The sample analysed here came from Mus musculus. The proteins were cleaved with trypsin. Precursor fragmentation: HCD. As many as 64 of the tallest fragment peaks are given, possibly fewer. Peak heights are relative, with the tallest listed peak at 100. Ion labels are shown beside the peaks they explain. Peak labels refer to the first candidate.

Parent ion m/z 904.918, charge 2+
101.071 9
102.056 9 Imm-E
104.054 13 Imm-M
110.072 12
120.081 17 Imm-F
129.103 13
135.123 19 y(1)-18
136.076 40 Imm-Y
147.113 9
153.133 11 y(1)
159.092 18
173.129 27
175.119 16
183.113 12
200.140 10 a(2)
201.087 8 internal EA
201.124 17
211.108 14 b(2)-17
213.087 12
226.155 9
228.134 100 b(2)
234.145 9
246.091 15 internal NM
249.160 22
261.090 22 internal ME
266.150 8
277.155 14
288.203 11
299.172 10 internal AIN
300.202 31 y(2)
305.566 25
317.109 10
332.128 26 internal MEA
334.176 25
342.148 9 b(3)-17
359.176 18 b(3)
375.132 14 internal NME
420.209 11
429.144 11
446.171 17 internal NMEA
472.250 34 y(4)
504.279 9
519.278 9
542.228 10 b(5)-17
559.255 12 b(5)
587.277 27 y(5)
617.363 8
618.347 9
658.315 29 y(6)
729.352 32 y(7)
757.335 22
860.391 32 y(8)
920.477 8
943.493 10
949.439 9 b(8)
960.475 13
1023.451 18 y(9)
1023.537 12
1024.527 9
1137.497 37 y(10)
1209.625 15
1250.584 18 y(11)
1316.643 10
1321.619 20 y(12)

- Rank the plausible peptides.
  LNMEAINYMAADGDFK(+6.02)
Est. probability: 0.99
Close rivals: n/a

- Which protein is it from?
  Galectin-1 (Lgals1, P16045), residues 113 to 128.

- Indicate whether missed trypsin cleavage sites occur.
  No site was missed.